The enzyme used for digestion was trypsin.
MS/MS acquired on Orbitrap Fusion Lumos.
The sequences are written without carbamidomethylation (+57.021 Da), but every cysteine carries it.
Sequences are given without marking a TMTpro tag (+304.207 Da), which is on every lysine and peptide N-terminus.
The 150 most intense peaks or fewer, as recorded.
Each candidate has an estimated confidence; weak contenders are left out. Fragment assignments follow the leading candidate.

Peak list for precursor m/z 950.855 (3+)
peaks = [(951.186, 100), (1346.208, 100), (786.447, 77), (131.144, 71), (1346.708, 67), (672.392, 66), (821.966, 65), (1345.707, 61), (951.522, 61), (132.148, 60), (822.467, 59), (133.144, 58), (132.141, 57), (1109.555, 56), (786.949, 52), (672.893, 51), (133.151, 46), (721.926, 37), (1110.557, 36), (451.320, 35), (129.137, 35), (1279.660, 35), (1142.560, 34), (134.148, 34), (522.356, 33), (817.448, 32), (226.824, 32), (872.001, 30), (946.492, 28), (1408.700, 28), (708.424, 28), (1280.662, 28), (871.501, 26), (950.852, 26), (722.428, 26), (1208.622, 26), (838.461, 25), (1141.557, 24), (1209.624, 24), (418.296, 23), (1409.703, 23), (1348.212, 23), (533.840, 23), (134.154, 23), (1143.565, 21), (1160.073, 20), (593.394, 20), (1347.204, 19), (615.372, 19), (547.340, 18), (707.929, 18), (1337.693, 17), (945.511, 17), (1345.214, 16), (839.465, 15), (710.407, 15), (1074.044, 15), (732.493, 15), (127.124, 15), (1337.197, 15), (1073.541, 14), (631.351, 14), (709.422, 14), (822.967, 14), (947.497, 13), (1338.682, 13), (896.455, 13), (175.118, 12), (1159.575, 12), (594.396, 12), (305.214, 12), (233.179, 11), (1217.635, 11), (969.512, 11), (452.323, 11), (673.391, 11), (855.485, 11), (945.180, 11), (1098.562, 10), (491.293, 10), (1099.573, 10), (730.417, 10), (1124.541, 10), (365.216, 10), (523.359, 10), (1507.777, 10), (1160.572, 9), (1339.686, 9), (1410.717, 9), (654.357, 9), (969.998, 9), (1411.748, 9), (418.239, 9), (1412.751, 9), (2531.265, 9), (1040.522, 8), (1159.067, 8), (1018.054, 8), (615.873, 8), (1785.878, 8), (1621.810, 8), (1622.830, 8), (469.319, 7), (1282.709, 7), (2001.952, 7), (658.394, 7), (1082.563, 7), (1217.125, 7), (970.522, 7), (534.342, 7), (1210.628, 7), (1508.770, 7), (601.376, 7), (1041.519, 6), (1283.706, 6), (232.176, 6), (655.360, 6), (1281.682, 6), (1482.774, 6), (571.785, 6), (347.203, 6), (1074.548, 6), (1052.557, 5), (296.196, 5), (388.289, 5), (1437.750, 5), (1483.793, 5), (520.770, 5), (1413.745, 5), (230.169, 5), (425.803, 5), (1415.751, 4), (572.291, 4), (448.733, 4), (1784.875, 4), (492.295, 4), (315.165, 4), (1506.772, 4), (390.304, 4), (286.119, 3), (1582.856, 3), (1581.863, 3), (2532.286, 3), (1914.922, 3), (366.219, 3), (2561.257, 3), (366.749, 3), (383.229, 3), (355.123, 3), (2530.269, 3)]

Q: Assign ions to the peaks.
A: 175.118 [y(1) +R], 347.203 [y(3) +TA], 418.239 [y(4) +A], 631.351 [y(6) +NV], 730.417 [y(7) +V], 817.448 [y(8) +S], 946.492 [y(9) +E], 1109.555 [y(10) +Y], 1208.622 [y(11) +V], 1279.660 [y(12) +A], 1408.700 [y(13) +E], 1507.777 [y(14) +V], 1621.810 [y(15) +N], 1784.875 [y(16) +Y], 1217.125 [y(19)^2 +KSE], 418.296 [b(1) +L], 425.803 [b(2)^2 +K], 469.319 [b(3)^2 +S], 533.840 [b(4)^2 +E], 615.372 [b(5)^2 +Y], 672.392 [b(6)^2 +N], 721.926 [b(7)^2 +V], 786.447 [b(8)^2 +E], 821.966 [b(9)^2 +A], 871.501 [b(10)^2 +V], 1052.557 [b(13)-NH3^2], 390.304 [a(1)], 945.180 [precursor-NH3^3], 950.852 [precursor^3], 305.214 [whole tag], 127.124 [reporter ion], 129.137 [reporter ion], 131.144 [reporter ion], 132.141 [reporter ion], 132.148 [reporter ion], 133.144 [reporter ion], 133.151 [reporter ion], 134.148 [reporter ion], 134.154 [reporter ion], 534.342 [b(4)^2 iso1], 615.873 [b(5)^2 iso1], 672.893 [b(6)^2 iso1], 673.391 [b(6)^2 iso2], 722.428 [b(7)^2 iso1], 786.949 [b(8)^2 iso1], 822.467 [b(9)^2 iso1], 822.967 [b(9)^2 iso2], 872.001 [b(10)^2 iso1], 945.511 [precursor-NH3^3 iso1], 947.497 [y(9) iso1], 1110.557 [y(10) iso1], 1209.624 [y(11) iso1], 1210.628 [y(11) iso2], 1217.635 [y(19)^2 iso1], 1280.662 [y(12) iso1], 1409.703 [y(13) iso1], 1410.717 [y(13) iso2], 1508.770 [y(14) iso1], 1785.878 [y(16) iso1]

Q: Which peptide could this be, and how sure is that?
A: LKSEYNVEAVYESVNVATAR (99%)

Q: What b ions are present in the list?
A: b1, b2, b3, b4, b5, b6, b7, b8, b9 and b10.

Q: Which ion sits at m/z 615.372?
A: The peak at m/z 615.372 is the ion b(5)^2, which here means the first 5 residues (LKSEY), charge 2+.

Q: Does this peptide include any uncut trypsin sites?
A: missed=1; after K2.